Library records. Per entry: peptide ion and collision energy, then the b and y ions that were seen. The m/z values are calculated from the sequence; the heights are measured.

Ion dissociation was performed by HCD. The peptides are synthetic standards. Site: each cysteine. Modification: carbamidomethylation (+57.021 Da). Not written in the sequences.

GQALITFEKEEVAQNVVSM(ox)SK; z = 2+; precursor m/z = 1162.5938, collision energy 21
m/z: 257.124; i: 236; id: b3+
m/z: 370.208; i: 211; id: b4+
m/z: 381.180; i: 171; id: y3+
m/z: 468.212; i: 999; id: y4+
m/z: 483.293; i: 271; id: b5+
m/z: 567.281; i: 508; id: y5+
m/z: 584.340; i: 165; id: b6+
m/z: 731.409; i: 160; id: b7+
m/z: 780.392; i: 275; id: y7+
m/z: 860.451; i: 271; id: b8+
m/z: 908.451; i: 195; id: y8+
m/z: 921.451; i: 309; id: y16++
m/z: 979.488; i: 674; id: y9+
m/z: 1078.556; i: 269; id: y10+
m/z: 1117.589; i: 265; id: b10+
m/z: 1207.599; i: 336; id: y11+
m/z: 1246.631; i: 285; id: b11+
m/z: 1336.641; i: 325; id: y12+
m/z: 1345.700; i: 583; id: b12+
m/z: 1416.737; i: 268; id: b13+
m/z: 1464.736; i: 313; id: y13+
m/z: 1544.796; i: 136; id: b14+
m/z: 1757.907; i: 278; id: b16+
m/z: 1856.975; i: 386; id: b17+

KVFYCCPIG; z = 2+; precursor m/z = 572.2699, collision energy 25
m/z: 189.123; i: 18; id: y2+
m/z: 228.171; i: 58; id: b2+
m/z: 286.176; i: 249; id: y3+
m/z: 349.670; i: 27; id: b5++
m/z: 375.239; i: 145; id: b3+
m/z: 429.685; i: 233; id: b6++
m/z: 446.207; i: 136; id: y4+
m/z: 478.212; i: 146; id: b7++
m/z: 534.754; i: 58; id: b8++
m/z: 538.302; i: 135; id: b4+
m/z: 606.237; i: 54; id: y5+
m/z: 698.333; i: 179; id: b5+
m/z: 769.301; i: 34; id: y6+
m/z: 858.364; i: 999; id: b6+
m/z: 916.369; i: 122; id: y7+
m/z: 955.416; i: 19; id: b7+

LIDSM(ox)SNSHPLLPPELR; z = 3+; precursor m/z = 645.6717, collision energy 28
m/z: 175.119; i: 46; id: y1+
m/z: 227.175; i: 208; id: b2+
m/z: 288.203; i: 85; id: y2+
m/z: 306.179; i: 17; id: y5++
m/z: 342.202; i: 70; id: b3+
m/z: 467.790; i: 20; id: y8++
m/z: 514.298; i: 17; id: y4+
m/z: 611.351; i: 478; id: y5+
m/z: 636.857; i: 66; id: y11++
m/z: 680.373; i: 80; id: y12++
m/z: 724.435; i: 46; id: y6+
m/z: 753.890; i: 69; id: y13++
m/z: 797.406; i: 185; id: y14++
m/z: 854.920; i: 999; id: y15++
m/z: 911.462; i: 126; id: y16++
m/z: 934.572; i: 242; id: y8+
m/z: 1098.488; i: 138; id: b10+

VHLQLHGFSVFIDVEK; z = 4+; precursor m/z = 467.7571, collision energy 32
m/z: 147.113; i: 180; id: y1+
m/z: 237.135; i: 428; id: b2+
m/z: 245.629; i: 10; id: y4++
m/z: 276.155; i: 260; id: y2+
m/z: 302.171; i: 51; id: y5++
m/z: 340.519; i: 49; id: b9+++
m/z: 350.219; i: 97; id: b3+
m/z: 364.714; i: 121; id: b6++
m/z: 375.224; i: 284; id: y3+
m/z: 375.705; i: 57; id: y6++
m/z: 393.224; i: 270; id: b7++
m/z: 466.759; i: 290; id: b8++
m/z: 478.277; i: 51; id: b4+
m/z: 490.251; i: 999; id: y4+
m/z: 510.275; i: 728; id: b9++
m/z: 542.290; i: 18; id: y9++
m/z: 559.809; i: 194; id: b10++
m/z: 591.361; i: 70; id: b5+
m/z: 603.335; i: 588; id: y5+
m/z: 633.343; i: 52; id: b11++
m/z: 728.420; i: 59; id: b6+
m/z: 750.403; i: 207; id: y6+
m/z: 785.442; i: 35; id: b7+
m/z: 932.510; i: 29; id: b8+
m/z: 1019.542; i: 54; id: b9+
m/z: 1118.611; i: 46; id: b10+

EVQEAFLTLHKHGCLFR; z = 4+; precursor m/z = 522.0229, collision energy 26
m/z: 175.119; i: 18; id: y1+
m/z: 229.118; i: 111; id: b2+
m/z: 352.184; i: 19; id: y8+++
m/z: 357.177; i: 32; id: b3+
m/z: 389.878; i: 11; id: y9+++
m/z: 395.195; i: 146; id: y6++
m/z: 423.561; i: 162; id: y10+++
m/z: 435.271; i: 14; id: y3+
m/z: 461.256; i: 495; id: y11+++
m/z: 510.278; i: 585; id: y12+++
m/z: 527.772; i: 250; id: y8++
m/z: 533.957; i: 999; id: y13+++
m/z: 557.257; i: 14; id: b5+
m/z: 576.972; i: 842; id: y14+++
m/z: 584.314; i: 271; id: y9++
m/z: 584.803; i: 173; id: b10++
m/z: 619.658; i: 381; id: y15+++
m/z: 634.838; i: 733; id: y10++
m/z: 652.324; i: 100; id: y5+
m/z: 652.681; i: 34; id: y16+++
m/z: 691.380; i: 499; id: y11++
m/z: 764.914; i: 262; id: y12++
m/z: 789.382; i: 147; id: y6+
m/z: 800.432; i: 215; id: y13++
m/z: 864.954; i: 47; id: y14++
m/z: 917.477; i: 15; id: y7+

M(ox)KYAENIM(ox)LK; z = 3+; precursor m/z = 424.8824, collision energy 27
m/z: 147.113; i: 228; id: y1+
m/z: 255.623; i: 22; id: b4++
m/z: 260.197; i: 381; id: y2+
m/z: 260.662; i: 114; id: y4++
m/z: 276.138; i: 112; id: b2+
m/z: 317.683; i: 31; id: y5++
m/z: 320.144; i: 67; id: b5++
m/z: 377.165; i: 49; id: b6++
m/z: 407.232; i: 999; id: y3+
m/z: 433.707; i: 12; id: b7++
m/z: 439.201; i: 246; id: b3+
m/z: 510.238; i: 255; id: b4+
m/z: 520.316; i: 605; id: y4+
m/z: 563.302; i: 103; id: y9++
m/z: 634.359; i: 550; id: y5+
m/z: 639.281; i: 214; id: b5+
m/z: 753.324; i: 170; id: b6+
m/z: 763.402; i: 59; id: y6+
m/z: 834.439; i: 24; id: y7+
m/z: 866.408; i: 16; id: b7+

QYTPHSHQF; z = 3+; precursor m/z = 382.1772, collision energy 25
m/z: 166.086; i: 428; id: y1+
m/z: 294.145; i: 292; id: y2+
m/z: 328.151; i: 595; id: y5++
m/z: 376.677; i: 999; id: y6++
m/z: 426.193; i: 248; id: b7++
m/z: 427.201; i: 679; id: y7++
m/z: 490.223; i: 199; id: b8++
m/z: 490.230; i: 199; id: b4+
m/z: 508.733; i: 111; id: y8++
m/z: 518.236; i: 185; id: y4+
m/z: 655.295; i: 139; id: y5+
m/z: 752.347; i: 186; id: y6+

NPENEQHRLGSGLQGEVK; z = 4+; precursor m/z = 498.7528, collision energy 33
m/z: 147.113; i: 809; id: y1+
m/z: 212.103; i: 62; id: b2+
m/z: 246.181; i: 718; id: y2+
m/z: 432.245; i: 999; id: y4+
m/z: 560.304; i: 640; id: y5+
m/z: 572.328; i: 128; id: y11++
m/z: 626.654; i: 248; id: y17+++
m/z: 640.857; i: 193; id: y12++
m/z: 660.308; i: 475; id: b12++
m/z: 704.886; i: 79; id: y13++
m/z: 716.850; i: 143; id: b13++
m/z: 826.429; i: 71; id: y15++
m/z: 890.950; i: 92; id: y16++

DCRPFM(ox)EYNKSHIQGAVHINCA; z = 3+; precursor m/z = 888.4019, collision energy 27
m/z: 250.086; i: 474; id: y2+
m/z: 364.129; i: 707; id: y3+
m/z: 610.304; i: 292; id: y11++
m/z: 614.271; i: 537; id: y5+
m/z: 784.377; i: 386; id: y7+
m/z: 791.332; i: 299; id: b12++
m/z: 841.398; i: 295; id: y8+
m/z: 847.874; i: 782; id: b13++
m/z: 856.420; i: 610; id: y15++
m/z: 1025.467; i: 657; id: b17++
m/z: 1093.997; i: 999; id: b18++
m/z: 1150.539; i: 359; id: b19++

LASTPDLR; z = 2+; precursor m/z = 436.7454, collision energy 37
m/z: 175.119; i: 151; id: y1+
m/z: 185.128; i: 161; id: b2+
m/z: 250.645; i: 74; id: y4++
m/z: 272.160; i: 11; id: b3+
m/z: 288.203; i: 999; id: y2+
m/z: 301.169; i: 3; id: y5++
m/z: 403.230; i: 39; id: y3+
m/z: 500.283; i: 149; id: y4+
m/z: 585.288; i: 2; id: b6+
m/z: 601.330; i: 33; id: y5+
m/z: 688.362; i: 254; id: y6+
m/z: 759.400; i: 137; id: y7+

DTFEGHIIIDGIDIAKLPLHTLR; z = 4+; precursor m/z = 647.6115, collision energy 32
m/z: 175.119; i: 121; id: y1+
m/z: 217.082; i: 241; id: b2+
m/z: 524.835; i: 260; id: y9++
m/z: 526.310; i: 158; id: y4+
m/z: 581.377; i: 150; id: y10++
m/z: 638.890; i: 331; id: y11++
m/z: 639.394; i: 311; id: y5+
m/z: 687.273; i: 145; id: b6+
m/z: 723.943; i: 169; id: y13++
m/z: 736.446; i: 999; id: y6+
m/z: 781.457; i: 533; id: y14++
m/z: 791.121; i: 189; id: y21+++
m/z: 800.357; i: 217; id: b7+
m/z: 837.999; i: 245; id: y15++
m/z: 849.531; i: 338; id: y7+
m/z: 894.541; i: 284; id: y16++
m/z: 913.441; i: 276; id: b8+
m/z: 951.083; i: 171; id: y17++
m/z: 977.625; i: 157; id: y8+